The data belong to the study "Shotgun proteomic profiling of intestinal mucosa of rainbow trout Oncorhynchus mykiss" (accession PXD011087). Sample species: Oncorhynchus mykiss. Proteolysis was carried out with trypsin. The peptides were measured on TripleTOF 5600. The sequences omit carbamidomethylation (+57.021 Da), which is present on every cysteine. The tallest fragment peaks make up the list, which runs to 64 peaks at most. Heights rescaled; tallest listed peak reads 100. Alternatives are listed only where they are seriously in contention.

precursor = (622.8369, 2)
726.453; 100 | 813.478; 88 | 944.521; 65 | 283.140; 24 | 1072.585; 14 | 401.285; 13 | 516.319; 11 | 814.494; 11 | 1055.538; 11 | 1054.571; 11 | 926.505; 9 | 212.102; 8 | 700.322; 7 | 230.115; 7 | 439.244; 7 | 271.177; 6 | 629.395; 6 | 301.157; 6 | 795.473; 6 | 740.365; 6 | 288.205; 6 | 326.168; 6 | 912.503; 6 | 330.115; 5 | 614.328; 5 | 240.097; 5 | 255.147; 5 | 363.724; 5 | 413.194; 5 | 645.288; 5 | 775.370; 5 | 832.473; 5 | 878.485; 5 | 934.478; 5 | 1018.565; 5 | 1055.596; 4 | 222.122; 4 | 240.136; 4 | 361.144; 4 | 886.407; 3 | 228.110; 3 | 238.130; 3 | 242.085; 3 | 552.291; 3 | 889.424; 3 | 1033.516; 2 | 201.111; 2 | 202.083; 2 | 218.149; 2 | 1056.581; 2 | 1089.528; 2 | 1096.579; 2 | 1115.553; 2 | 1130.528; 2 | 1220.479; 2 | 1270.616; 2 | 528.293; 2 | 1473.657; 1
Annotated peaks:
y6	726.45
y7	813.48
y8	944.52
b3-H2O	283.14
y9	1072.59
y3	401.29
y4	516.32
y9-NH3	1055.54
y9-H2O	1054.57
y8-H2O	926.51
internal-TQ-H2O	212.10
internal-TQ	230.12
y2-NH3	271.18
y5	629.40
y7-H2O	795.47
y2	288.21
internal-PID	326.17
parent-NH3²⁺	614.33
y6²⁺	363.72
Candidate: ATQMSPIDILR - confident, 99%
Modified residues: none | Theoretical neutral mass: 1243.6595 Da | Cleavages seen: 8 of 10 | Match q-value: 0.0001 | Neutral mass: 1243.659 Da | Residues the ladder does not order: A1-T2, L10-R11